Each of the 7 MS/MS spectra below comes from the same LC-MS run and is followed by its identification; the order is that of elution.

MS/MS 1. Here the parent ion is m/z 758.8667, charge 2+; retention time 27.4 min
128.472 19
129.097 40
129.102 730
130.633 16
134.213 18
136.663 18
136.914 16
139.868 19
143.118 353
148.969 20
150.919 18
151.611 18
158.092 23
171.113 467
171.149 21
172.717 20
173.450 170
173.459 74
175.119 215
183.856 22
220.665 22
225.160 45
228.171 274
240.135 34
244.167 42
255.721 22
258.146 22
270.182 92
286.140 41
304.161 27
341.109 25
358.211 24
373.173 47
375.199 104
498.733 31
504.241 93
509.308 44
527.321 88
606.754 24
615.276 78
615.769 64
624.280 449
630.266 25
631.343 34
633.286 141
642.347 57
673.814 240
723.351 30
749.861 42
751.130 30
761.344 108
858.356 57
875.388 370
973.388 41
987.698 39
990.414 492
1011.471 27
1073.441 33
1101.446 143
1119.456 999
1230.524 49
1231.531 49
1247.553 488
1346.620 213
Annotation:
143.118 a2
158.092 y1-NH3
171.113 b2
175.119 y1
228.171 internal-VK
240.135 internal-KE-H2O
258.146 internal-KE
270.182 b3
304.161 y2
373.173 internal-KED
375.199 y3
498.733 b9-NH3^2+
504.241 y4
509.308 b5-H2O
527.321 b5
615.276 y5-H2O
615.769 y10-NH3^2+
624.280 y10^2+
633.286 y5
642.347 b6
673.814 y11^2+
723.351 y12^2+
749.861 prec-H2O^2+
761.344 y6
858.356 y7-NH3
875.388 y7
973.388 y8-NH3
990.414 y8
1101.446 y9-H2O
1119.456 y9
1230.524 y10-NH3
1231.531 y10-NH3 iso1
1247.553 y10
1346.620 y11
Best hit: AVVKEDNQEEAER
Reliability: 99%

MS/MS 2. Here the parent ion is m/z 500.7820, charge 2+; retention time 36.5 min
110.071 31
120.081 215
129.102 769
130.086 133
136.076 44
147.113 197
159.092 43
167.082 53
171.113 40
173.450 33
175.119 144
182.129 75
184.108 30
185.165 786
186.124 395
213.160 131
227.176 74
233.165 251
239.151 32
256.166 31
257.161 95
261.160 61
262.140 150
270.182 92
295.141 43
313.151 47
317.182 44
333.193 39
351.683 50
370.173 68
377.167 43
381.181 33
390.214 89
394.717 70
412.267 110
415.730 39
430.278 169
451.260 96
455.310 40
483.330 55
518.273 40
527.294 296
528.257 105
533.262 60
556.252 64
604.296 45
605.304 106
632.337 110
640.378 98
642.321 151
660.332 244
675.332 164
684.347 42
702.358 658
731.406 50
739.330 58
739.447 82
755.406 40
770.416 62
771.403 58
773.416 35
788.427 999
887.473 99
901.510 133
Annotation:
129.102 y1-H2O
130.086 y1-NH3
147.113 y1
159.092 immonium W
171.113 b2
333.193 y2
351.683 y6^2+
390.214 y3
415.730 y7^2+
518.273 y4
605.304 y5
684.347 y6-H2O
702.358 y6
887.473 y8
Best hit: IGKPSQGWK
Reliability: 99%

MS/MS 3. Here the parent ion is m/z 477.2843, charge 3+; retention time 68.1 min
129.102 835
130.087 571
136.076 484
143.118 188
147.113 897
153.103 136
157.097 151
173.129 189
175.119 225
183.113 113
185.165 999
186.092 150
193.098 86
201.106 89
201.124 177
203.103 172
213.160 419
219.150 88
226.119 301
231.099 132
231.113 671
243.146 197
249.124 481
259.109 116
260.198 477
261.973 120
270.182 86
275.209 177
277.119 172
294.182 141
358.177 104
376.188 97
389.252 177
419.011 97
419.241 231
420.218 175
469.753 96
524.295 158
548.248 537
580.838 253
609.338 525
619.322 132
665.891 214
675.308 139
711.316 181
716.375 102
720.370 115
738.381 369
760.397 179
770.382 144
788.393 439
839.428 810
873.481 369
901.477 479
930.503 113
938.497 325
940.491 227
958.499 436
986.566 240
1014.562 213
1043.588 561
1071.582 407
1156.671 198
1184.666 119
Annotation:
129.102 a2
130.087 y1-NH3
147.113 y1
157.097 b2
260.198 y2
270.182 b3
524.295 y10^2+
580.838 y11^2+
665.891 y13^2+
Best hit: VGILADRGTSSIIK
Reliability: 90%
Another precursor seems to contribute: EFVIVTEGYNKK (3+), giving y2 275.209, b2 277.119, b3 376.188, y3 389.252, y5 609.338, y6 738.381, y7 839.428, y8 938.497

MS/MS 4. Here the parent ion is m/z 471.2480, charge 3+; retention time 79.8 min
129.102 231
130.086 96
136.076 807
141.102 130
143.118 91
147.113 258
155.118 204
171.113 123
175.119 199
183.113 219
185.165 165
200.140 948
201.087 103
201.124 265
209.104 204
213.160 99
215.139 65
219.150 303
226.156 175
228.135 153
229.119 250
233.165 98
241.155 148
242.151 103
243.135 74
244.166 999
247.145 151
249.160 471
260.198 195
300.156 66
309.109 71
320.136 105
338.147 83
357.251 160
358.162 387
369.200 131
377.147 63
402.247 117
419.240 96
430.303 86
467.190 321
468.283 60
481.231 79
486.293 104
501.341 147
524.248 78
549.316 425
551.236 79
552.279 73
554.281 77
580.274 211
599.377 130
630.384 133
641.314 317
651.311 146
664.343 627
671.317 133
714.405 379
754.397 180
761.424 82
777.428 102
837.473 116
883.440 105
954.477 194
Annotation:
129.102 y1-H2O
130.086 y1-NH3
147.113 y1
209.104 b2
260.198 y2
320.136 b3-H2O
338.147 b3
430.303 y4
467.190 b4
501.341 y5
552.279 a5
580.274 b5
630.384 y6
651.311 b6
761.424 y7
Best hit: HAEELAMEAGLLK
Reliability: 99%
Another precursor seems to contribute: NIDIELPK (2+), giving b2 228.135, y2 244.166, y3 357.251, y4 486.293, y5 599.377, y6 714.405

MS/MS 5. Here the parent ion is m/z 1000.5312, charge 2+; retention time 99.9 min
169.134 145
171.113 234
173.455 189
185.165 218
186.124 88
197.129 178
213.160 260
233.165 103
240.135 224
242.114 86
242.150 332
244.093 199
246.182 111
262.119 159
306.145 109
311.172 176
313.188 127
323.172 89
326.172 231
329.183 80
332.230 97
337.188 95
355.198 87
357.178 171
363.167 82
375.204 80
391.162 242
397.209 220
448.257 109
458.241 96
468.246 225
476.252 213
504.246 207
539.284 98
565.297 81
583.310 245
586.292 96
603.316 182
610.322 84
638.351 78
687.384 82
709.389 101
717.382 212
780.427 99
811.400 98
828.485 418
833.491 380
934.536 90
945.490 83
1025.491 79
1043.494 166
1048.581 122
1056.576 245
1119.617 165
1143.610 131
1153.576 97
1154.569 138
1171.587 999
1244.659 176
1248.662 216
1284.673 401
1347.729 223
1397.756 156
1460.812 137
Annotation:
185.165 a2
213.160 b2
332.230 a3
357.178 internal-NEI
375.204 internal-LFN
391.162 internal-FNE
504.246 internal-LFNE
586.292 y9^2+
603.316 b5
717.382 y5
945.490 y7
1153.576 y9-H2O
1154.569 y9-NH3
1171.587 y9
1284.673 y10
1397.756 y11
Best hit: VLFNEILPEIDRNYHK
Reliability: 90%

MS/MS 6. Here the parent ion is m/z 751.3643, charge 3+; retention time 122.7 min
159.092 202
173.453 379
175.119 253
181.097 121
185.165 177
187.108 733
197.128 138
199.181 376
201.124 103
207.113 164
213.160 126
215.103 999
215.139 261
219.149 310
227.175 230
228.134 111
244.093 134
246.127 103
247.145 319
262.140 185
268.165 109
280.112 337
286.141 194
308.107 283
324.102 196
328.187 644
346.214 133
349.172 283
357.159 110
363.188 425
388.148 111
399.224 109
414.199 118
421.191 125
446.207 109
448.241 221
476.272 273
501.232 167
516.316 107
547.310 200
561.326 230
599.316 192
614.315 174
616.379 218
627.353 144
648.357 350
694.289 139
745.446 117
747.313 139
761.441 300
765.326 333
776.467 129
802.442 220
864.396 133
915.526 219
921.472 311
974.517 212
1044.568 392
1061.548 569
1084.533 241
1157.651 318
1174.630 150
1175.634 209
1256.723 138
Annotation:
228.134 internal-GAV
262.140 y2
280.112 a2
308.107 b2
363.188 y3
421.191 b3
446.207 internal-C[+57.0215]ITA
476.272 y4
547.310 y5
648.357 y6
747.313 b7-NH3
761.441 y7
921.472 y8
1084.533 y9
Best hit: C[+57.0215]FITNGAVASFYC[+57.0215]ITAITDK
Reliability: 99%

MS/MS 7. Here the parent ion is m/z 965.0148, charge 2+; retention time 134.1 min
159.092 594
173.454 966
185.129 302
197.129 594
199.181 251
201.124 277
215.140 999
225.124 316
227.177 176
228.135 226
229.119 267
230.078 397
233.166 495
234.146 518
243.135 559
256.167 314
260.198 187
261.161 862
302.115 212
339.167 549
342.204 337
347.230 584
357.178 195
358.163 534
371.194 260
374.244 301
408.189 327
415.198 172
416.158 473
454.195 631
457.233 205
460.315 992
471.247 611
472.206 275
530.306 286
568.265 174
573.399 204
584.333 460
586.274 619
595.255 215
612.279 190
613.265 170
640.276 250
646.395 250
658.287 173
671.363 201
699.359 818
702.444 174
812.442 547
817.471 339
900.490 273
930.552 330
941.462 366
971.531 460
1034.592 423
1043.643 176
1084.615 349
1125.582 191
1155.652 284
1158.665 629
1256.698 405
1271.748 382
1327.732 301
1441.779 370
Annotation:
159.092 immonium W
215.140 a2
225.124 b2-H2O
234.146 y2
243.135 b2
339.167 b3-H2O
342.204 internal-IDL
347.230 y3
357.178 b3
358.163 internal-LDE
415.198 internal-DWI
416.158 internal-NDW
454.195 b4-H2O
457.233 internal-DLLD
460.315 y4
471.247 internal-LLDE
472.206 b4
573.399 y5
640.276 b5-H2O
658.287 b5
702.444 y6
817.471 y7
900.490 y15^2+
930.552 y8
1043.643 y9
1158.665 y10
1271.748 y11
Best hit: ELNDWIDLLDEIILSK
Reliability: 99%
Another precursor seems to contribute: IAALEEGEAGIAMSSGMGAISSTLWTVLK (3+), giving b2 185.129, b3 256.167, y2 260.198, y5 646.395, b10 941.462, y9 1034.592, b12 1125.582

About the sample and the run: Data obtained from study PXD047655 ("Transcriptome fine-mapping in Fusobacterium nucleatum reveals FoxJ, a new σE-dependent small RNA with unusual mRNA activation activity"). Species: Fusobacterium nucleatum subsp. nucleatum ATCC 23726. Gel band excision with in-gel trypsin digestion, or reduction/alkylation, acetone precipitation, Lys-C/trypsin digestion of total protein; nanoLC-MS/MS on Orbitrap Fusion ETD with EASY-nLC 1000; MaxQuant label-free quantification. Conditions of this sample: strain: ATCC 23726; material: cells; genome: NZ_CP028109.1. Cleavage enzyme: trypsin. Acquisition: HCD on Orbitrap Fusion.